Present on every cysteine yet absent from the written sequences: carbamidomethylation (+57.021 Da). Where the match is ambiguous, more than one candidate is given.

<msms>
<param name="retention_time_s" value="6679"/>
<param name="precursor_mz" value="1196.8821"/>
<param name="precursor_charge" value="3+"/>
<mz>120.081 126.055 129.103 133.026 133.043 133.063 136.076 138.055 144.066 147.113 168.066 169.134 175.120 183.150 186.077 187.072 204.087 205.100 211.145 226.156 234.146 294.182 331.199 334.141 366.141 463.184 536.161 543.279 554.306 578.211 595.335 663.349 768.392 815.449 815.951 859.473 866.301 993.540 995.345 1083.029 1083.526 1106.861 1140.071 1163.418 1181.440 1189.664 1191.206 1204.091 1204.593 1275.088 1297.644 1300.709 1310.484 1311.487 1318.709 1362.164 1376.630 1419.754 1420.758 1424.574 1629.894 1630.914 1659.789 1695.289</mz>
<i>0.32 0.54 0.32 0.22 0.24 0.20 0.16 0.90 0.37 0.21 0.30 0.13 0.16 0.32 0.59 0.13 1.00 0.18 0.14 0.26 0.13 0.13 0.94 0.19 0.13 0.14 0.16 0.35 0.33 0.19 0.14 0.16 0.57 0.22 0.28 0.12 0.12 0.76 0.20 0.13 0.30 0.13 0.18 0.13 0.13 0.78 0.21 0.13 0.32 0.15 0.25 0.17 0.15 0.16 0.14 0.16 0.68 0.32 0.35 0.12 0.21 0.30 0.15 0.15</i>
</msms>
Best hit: FGEEDCQESVEICCTN(deam)PITEPVPKPQPDPSK
Assignment confidence: 55%
Next best: FGEEDCQESVEICCTNPITEPVPKPQPDPSK at M+1 (prob. 35%)
Protein match: Phenoloxidase-activating factor 2 (733001, Q1HPQ5)
Species: Bombyx mori
Precursor neutral mass: 3587.624 Da
Annotation, assuming the first: 120.081: imm(F), 129.103: y1-H2O, 133.043: imm(C(cam)), 147.113: y1, 183.150: int(PI-CO), 187.072: int(GE), 205.100: b2, 211.145: int(PI), 226.156: int(PK), 234.146: y2, 294.182: int(PVP), 331.199: y3, 334.141: b3, 463.184: b4, 543.279: y5, 578.211: b5, 595.335: y11++, 663.349: int(PKPQPD), 768.392: y7, 815.449: y15++, 815.951: y15++ 13C, 866.301: b7, 993.540: y9, 995.345: b8, 1083.526: y19++, 1181.440: b10, 1189.664: y11, 1204.593: y21++, 1297.644: y23++, 1310.484: b11, 1311.487: b11 13C, 1318.709: y12, 1362.164: y24++, 1419.754: y13, 1420.758: y13 13C, 1629.894: y15

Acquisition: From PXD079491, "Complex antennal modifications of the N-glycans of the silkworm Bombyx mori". The biological source of the sample is Bombyx mori. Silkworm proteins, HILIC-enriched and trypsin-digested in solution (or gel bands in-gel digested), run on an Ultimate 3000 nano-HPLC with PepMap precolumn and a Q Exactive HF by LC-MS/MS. Sample conditions: extract: HILIC glycopeptide enrichment, trypsin in-solution digest. The protein sample was treated with trypsin for digestion. Precursors were fragmented using HCD; instrument: Q Exactive HF.